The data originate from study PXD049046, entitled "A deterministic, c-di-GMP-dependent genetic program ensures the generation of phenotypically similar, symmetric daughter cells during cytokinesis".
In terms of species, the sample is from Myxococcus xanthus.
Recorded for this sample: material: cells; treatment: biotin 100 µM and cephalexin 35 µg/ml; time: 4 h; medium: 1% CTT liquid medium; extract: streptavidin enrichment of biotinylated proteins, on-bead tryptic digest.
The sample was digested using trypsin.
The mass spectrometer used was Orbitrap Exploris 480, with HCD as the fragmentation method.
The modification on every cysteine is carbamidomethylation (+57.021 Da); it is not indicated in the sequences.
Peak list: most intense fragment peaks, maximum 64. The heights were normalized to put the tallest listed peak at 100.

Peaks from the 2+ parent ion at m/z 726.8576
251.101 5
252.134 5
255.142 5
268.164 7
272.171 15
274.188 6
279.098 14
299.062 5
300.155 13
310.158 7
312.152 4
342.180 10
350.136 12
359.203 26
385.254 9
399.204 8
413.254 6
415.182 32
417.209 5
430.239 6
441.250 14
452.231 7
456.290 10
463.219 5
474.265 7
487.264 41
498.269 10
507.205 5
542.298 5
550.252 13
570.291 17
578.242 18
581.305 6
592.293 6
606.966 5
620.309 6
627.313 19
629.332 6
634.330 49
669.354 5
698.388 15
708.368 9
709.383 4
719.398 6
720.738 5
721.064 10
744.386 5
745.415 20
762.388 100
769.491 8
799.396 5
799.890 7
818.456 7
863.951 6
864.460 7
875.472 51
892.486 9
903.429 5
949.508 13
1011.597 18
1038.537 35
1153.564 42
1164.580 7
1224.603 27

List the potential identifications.
DLADYIQFGASPR
Certainty: very strong

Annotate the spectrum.
762.388 y7 | 875.472 y8 | 634.330 y6 | 1153.564 y10 | 487.264 y5 | 1038.537 y9 | 415.182 b4 | 1224.603 y11 | 359.203 y3 | 578.242 b5 | 272.171 y2 | 279.098 internal DY | 300.155 b3 | 550.252 a5 | 350.136 internal ADY | 342.180 y3-NH3 | 430.239 y4 | 255.142 y2-NH3 | 251.101 internal DY-CO | 463.219 internal LADY

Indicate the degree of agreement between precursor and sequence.
The theoretical m/z is 726.8595, which gives an error of -2.6 ppm.

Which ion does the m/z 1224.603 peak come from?
m/z 1224.603 is due to y11, that is, the last 11 residues (ADYIQFGASPR), charge 1+.

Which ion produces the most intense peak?
That's y7 at m/z 762.388, in other words the last 7 residues (QFGASPR), charge 1+.

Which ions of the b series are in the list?
b3, b4 and b5.